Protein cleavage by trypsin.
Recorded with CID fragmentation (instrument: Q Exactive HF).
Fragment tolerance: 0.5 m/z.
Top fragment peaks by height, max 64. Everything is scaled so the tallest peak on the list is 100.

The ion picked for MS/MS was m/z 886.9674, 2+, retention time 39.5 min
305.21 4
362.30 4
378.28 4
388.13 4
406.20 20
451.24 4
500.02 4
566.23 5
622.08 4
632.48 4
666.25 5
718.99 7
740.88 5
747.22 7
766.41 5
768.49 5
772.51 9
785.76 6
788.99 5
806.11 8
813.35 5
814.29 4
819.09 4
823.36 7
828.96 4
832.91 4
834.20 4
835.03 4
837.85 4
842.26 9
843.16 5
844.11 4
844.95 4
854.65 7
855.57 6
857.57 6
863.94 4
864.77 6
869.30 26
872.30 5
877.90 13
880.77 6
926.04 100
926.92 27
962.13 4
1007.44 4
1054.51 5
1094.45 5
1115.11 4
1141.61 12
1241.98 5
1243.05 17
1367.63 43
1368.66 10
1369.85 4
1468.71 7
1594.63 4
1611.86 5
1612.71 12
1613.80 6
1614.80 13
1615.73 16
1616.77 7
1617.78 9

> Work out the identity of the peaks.
y1 +K(tmtpro) (451.24); y6 (766.41); y7 +G (823.36); y10 +SGS (1054.51); y11 +S (1141.61); y13 +PE (1367.63); b1 +(tmtpro)-T (406.20); b3 +PE (632.48); b8 (1007.44); b9 +S (1094.45); a1 (378.28); parent-H2O++ (877.90); y13 M+1 (1368.66)

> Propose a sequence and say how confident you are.
(tmtpro)-TPESSGSGSGGGGK(tmtpro), 0.99

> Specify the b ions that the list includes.
b1, b3, b8 and b9.

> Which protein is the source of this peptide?
Zinc finger protein 703 (ZNF703, Q9H7S9), residues 12 to 25.

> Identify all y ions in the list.
y1, y6, y7, y10, y11 and y13.

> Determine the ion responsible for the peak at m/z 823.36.
Ion y7 is the peak at m/z 823.36: the last 7 residues (GSGGGGK), charge 1+.